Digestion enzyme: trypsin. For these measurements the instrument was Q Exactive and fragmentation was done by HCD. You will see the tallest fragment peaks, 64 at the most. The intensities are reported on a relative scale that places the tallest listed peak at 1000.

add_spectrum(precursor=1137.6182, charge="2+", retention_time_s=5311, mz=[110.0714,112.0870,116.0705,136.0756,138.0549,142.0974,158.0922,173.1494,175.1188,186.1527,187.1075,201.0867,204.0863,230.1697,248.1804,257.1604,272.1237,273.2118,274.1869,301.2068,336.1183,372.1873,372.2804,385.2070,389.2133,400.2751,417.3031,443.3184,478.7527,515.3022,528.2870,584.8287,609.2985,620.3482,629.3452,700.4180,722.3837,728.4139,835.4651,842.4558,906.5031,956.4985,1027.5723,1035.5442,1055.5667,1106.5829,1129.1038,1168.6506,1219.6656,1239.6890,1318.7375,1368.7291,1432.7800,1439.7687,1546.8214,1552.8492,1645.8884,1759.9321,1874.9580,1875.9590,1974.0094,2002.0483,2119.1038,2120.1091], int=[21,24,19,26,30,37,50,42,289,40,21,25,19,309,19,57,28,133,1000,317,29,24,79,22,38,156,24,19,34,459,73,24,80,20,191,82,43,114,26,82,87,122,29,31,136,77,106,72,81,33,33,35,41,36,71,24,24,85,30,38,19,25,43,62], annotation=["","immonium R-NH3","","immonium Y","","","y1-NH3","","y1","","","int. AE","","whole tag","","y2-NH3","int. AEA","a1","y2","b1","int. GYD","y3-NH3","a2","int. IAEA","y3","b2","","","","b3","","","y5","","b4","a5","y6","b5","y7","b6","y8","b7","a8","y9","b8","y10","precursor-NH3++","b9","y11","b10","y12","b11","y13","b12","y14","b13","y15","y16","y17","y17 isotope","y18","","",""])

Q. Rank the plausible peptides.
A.
1. (tmt)-AVDNVNNVIAEAIIGYDVR - almost certain

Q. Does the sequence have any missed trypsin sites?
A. No missed cleavages.

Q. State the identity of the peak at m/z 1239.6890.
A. At m/z 1239.6890: b10, corresponding to the first 10 residues (AVDNVNNVIA), charge 1+.